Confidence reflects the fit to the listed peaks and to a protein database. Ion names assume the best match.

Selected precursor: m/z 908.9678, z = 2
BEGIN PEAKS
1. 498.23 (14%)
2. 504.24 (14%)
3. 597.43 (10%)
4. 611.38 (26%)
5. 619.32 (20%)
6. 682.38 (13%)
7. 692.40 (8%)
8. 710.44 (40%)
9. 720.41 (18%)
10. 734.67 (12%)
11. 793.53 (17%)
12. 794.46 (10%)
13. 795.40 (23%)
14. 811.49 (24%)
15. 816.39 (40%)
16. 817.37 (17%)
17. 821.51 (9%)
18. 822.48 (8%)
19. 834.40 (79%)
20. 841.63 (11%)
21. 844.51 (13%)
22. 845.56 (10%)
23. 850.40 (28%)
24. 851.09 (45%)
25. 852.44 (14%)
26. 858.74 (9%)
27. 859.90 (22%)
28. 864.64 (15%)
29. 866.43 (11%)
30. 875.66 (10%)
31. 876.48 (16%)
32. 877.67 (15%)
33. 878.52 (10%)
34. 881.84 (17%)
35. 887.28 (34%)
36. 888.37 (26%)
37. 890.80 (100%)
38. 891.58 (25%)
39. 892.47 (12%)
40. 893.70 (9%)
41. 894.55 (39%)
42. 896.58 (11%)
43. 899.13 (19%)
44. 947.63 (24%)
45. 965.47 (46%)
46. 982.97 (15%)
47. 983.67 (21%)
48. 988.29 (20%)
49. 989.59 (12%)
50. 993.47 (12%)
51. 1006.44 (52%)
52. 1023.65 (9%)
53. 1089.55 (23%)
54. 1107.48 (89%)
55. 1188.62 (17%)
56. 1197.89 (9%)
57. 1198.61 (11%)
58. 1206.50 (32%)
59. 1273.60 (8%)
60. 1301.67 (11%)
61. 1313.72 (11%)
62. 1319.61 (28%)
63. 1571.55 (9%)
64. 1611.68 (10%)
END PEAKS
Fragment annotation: b5 = 498.23; y4 = 504.24; b6 = 611.38; y5 = 619.32; a7 = 682.38; b7-18 = 692.40; b7 = 710.44; y6 = 720.41; b8-18 = 793.53; b8-18 iso1 = 794.46; b8 = 811.49; y7-18 = 816.39; y7 = 834.40; b9-18 = 894.55; b10-18 = 965.47; b10 = 983.67; y9 = 1006.44; y10 = 1107.48; b12 = 1198.61; y11 = 1206.50; y12-18 = 1301.67; b13 = 1313.72; y12 = 1319.61
Candidates, best first:
1) GLDIVIVTTANTDEEAR - firm, 99%
Formula: C76H129N21O30 | Calculated mass: 1815.9214 Da | Bond coverage: 8 of 16

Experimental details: Cleaved with trypsin. Run on LTQ Orbitrap Velos, fragmented with CID. Low-resolution MS/MS; allow 0.5 m/z on fragment masses.